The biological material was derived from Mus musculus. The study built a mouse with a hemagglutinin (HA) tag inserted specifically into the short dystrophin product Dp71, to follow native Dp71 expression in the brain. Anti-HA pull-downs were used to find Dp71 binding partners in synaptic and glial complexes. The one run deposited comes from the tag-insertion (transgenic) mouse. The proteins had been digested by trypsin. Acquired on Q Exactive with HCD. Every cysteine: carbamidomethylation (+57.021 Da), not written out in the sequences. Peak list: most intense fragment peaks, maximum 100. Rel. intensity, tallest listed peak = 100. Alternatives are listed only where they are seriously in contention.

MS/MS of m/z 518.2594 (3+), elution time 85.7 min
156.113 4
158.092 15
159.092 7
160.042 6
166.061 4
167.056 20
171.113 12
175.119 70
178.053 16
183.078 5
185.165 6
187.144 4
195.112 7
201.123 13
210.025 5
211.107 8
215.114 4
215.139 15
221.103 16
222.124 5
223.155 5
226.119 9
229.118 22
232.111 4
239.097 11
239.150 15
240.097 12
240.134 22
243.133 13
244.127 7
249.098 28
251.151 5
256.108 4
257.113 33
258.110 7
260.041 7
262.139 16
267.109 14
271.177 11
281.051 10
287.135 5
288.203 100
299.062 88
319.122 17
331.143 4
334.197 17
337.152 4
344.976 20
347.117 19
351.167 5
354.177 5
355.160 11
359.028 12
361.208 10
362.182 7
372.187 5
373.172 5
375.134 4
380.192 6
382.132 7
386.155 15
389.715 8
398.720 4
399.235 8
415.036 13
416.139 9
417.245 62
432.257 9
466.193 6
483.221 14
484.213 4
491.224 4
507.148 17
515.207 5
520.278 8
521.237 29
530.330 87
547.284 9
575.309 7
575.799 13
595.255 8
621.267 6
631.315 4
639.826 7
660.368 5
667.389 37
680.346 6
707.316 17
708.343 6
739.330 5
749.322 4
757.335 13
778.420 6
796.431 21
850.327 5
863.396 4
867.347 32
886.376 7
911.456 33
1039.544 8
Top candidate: [+27.9949]-DLEQKDEHLELR, fairly confident
Mods: formylation on the N-terminus
Elemental formula: C65H105N19O25
Theoretical neutral mass: 1551.7529 Da
Matched intensity: 54%
Bond coverage: 10 of 11
Residues whose order the peaks leave open: D1-L2
Marked peaks: 158.092 -> y1-17, 175.119 -> y1, 215.139 -> int(LE-28), 223.155 -> int(HL-28), 229.118 -> a2, 240.097 -> int(EQ-18), 243.133 -> int(LE), 244.127 -> int(KD), 249.098 -> int(EH-18), 251.151 -> int(HL), 257.113 -> b2, 258.110 -> int(EQ), 267.109 -> int(EH), 271.177 -> y2-17, 288.203 -> y2, 334.197 -> y5^2+, 355.160 -> int(KDE-18), 362.182 -> int(EHL-18), 372.187 -> int(QKD), 373.172 -> int(KDE), 380.192 -> int(EHL), 382.132 -> int(DEH), 386.155 -> b3, 389.715 -> y6-18^2+, 398.720 -> y6^2+, 399.235 -> y3-18, 417.245 -> y3, 520.278 -> y8^2+, 530.330 -> y4, 575.309 -> y9-18^2+, 575.799 -> y9-17^2+, 639.826 -> y10-18^2+, 667.389 -> y5, 739.330 -> b6-18, 757.335 -> b6, 778.420 -> y6-18, 796.431 -> y6, 886.376 -> b7, 911.456 -> y7, 1039.544 -> y8